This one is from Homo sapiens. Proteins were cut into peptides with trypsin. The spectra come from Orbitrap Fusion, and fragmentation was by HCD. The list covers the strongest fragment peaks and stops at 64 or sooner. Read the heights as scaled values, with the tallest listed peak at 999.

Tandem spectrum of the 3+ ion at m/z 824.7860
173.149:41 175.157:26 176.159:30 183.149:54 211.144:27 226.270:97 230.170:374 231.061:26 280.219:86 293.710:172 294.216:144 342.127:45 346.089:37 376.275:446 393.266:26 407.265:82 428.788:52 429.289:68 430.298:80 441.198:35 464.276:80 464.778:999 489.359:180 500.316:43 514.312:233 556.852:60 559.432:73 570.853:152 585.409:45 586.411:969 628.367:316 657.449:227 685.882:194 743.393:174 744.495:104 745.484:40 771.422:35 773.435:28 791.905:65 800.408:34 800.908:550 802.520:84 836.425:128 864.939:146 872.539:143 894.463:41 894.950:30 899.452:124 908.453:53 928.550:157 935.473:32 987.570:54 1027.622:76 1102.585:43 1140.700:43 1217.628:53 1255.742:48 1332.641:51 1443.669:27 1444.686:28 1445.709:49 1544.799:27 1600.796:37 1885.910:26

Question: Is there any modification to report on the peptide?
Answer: Yes, namely a TMT 6/10/11-plex tag on the N-terminus, a TMT 6/10/11-plex tag on K1 and a TMT 6/10/11-plex tag on K17.

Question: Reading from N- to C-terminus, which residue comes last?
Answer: Lysine (K).

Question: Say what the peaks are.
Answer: 183.149: int. PL-CO, 211.144: int. PL, 230.170: cleaved tag, 231.061: int. DD, 293.710: y3²⁺, 294.216: b1²⁺, 342.127: int. PED, 346.089: int. DDD, 376.275: y1, 407.265: b3²⁺, 441.198: int. PEDV, 464.778: b4²⁺, 489.359: y2, 514.312: b5²⁺, 559.432: a1, 570.853: b6²⁺, 586.411: y3, 628.367: b7²⁺, 657.449: y4, 685.882: b8²⁺, 743.393: b9²⁺, 791.905: b10-H2O²⁺, 800.908: b10²⁺, 836.425: b11²⁺, 864.939: b12²⁺, 872.539: y7, 899.452: b13-H2O²⁺, 908.453: b13²⁺, 928.550: b4, 987.570: y8, 1027.622: b5, 1102.585: y9, 1140.700: b6, 1217.628: y10, 1332.641: y11, 1544.799: y13, 1600.796: b10, 1885.910: y16

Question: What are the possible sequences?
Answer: [+229.1629]-K[+229.1629]PEDVLDDDDAGSAPLK[+229.1629] - very strong, 99%

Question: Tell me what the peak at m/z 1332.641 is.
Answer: Ion y11 is the peak at m/z 1332.641: the last 11 residues (DDDDAGSAPLK), charge 1+.

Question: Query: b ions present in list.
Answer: b1, b3, b4, b5, b6, b7, b8, b9, b10, b11, b12 and b13.

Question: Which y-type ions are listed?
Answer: y1, y2, y3, y4, y7, y8, y9, y10, y11, y13 and y16.